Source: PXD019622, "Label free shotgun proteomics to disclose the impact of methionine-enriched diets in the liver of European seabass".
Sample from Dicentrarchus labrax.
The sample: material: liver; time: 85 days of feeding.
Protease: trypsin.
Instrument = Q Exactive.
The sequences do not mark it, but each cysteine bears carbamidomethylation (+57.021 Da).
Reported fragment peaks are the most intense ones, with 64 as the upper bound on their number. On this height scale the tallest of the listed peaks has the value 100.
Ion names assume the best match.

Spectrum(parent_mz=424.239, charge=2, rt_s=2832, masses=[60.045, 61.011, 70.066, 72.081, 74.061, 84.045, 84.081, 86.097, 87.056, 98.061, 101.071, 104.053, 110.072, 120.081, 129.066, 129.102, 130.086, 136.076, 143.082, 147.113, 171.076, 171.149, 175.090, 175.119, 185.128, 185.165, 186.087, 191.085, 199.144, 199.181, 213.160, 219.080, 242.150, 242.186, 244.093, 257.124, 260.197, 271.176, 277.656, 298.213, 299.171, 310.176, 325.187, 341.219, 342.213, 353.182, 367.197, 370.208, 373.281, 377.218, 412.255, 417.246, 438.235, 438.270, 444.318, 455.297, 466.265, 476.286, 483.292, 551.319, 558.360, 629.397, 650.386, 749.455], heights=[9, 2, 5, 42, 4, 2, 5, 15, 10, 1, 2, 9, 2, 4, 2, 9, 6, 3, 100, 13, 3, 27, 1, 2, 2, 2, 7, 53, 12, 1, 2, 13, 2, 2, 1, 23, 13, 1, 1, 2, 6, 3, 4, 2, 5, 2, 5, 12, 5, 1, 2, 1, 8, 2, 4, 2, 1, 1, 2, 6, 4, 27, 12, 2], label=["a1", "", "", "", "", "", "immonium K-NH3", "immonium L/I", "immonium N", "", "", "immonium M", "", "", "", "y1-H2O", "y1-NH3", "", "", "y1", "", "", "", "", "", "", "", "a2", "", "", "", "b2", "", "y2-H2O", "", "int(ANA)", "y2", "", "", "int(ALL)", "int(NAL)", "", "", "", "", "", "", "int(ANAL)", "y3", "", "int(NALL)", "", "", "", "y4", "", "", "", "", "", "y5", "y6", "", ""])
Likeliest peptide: SMANALLK
Confidence: 99%
Monoisotopic mass: 846.4633 Da
Cleavages seen: 6 of 7
Neutral mass: 846.463 Da
Order not shown by the fragments: S1-M2